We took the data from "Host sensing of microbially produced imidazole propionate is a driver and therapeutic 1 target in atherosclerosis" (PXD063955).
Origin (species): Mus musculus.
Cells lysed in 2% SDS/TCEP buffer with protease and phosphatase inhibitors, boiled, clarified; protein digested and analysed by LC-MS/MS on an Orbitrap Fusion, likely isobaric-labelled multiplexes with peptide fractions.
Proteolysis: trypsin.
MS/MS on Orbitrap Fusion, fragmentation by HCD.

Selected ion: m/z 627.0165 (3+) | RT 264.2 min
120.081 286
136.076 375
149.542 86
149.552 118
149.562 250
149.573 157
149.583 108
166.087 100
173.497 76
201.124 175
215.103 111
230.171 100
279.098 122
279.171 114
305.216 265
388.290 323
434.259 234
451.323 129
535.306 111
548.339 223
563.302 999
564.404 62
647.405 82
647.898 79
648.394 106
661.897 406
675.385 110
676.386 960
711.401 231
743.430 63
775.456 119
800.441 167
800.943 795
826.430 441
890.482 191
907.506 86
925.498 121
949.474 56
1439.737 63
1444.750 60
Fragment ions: 563.302 (b2) | 676.386 (b3) | 800.943 (b8^2) | 826.430 (int(DK[TMTpro]YD)) | 661.897 (b6^2) | 136.076 (Imm-Y) | 120.081 (Imm-F) | 305.216 (whole tag) | 434.259 (b1) | 711.401 (int(DK[TMTpro]Y)) | 548.339 (int(DK[TMTpro])) | 890.482 (b5) | 279.098 (int(YD)) | 775.456 (b4) | 279.171 (y2) | 535.306 (a2) | 215.103 (int(VD)) | 648.394 (a3) | 166.087 (y1) | 647.405 (int(VDK[TMTpro])) | 743.430 (b7^2)
Sequences that fit:
1. [TMTpro]-EEIVDK[TMTpro]YDLF (high, 99%)
Monoisotopic mass: 1878.0272 Da | Error: +0.3 ppm | Cleavages seen: 9 of 9 | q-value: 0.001 | Protein: Calumenin (Calu, O35887) | Species: Mus musculus | Termini: one end was not made by the enzyme | Residues the ladder does not order: none